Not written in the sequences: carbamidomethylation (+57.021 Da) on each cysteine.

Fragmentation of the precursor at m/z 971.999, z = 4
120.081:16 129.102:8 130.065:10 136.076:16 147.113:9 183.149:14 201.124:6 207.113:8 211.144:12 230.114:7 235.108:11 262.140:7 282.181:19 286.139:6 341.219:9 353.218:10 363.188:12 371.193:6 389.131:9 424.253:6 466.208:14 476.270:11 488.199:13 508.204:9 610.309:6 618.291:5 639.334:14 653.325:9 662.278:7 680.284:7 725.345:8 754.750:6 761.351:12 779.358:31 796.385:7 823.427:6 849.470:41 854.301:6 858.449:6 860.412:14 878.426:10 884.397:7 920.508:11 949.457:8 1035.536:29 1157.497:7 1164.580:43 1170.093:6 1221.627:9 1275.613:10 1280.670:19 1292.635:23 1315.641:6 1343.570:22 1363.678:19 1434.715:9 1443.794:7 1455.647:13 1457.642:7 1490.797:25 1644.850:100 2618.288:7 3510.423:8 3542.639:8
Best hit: YASADTAVVAAGNPNNLVDALAAAPLAAQEDAPIYLTDK (near certain)
Modifications: none
Formula: C171H270N44O59
Theoretical neutral mass: 3883.9480 Da
Explained intensity: 68%
Residues the ladder does not order: Y1-A2, S3-D5, T6-A7, A11-A23, P25-L26, P33-I34
Ions assigned: 129.10 (y1-18); 136.08 (imm(Y)); 147.11 (y1); 183.15 (int. PL-28); 207.11 (a2); 211.14 (int. PL); 230.11 (int. ASA); 235.11 (b2); 262.14 (y2); 282.18 (int. APL); 286.14 (int. VDA); 341.22 (int. AVVA); 353.22 (int. AAPL); 363.19 (y3); 371.19 (int. DALA); 476.27 (y4); 508.20 (b5); 639.33 (y5); 653.33 (int. PNNLVD); 662.28 (b7-18); 680.28 (b7); 761.35 (b8-18); 779.36 (b8); 849.47 (y7); 858.45 (y16^2+); 860.41 (b9-18); 878.43 (b9); 920.51 (y8); 949.46 (b10); 1035.54 (y9); 1164.58 (y10); 1275.61 (y11-17); 1292.64 (y11); 1363.68 (y12); 1434.72 (y13); 1644.85 (y15)

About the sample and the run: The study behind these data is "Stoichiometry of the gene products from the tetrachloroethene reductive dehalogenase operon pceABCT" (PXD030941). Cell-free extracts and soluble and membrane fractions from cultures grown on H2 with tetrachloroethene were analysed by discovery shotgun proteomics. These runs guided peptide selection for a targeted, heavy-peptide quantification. Proteolytic enzyme: trypsin. Acquired on Orbitrap Exploris 480.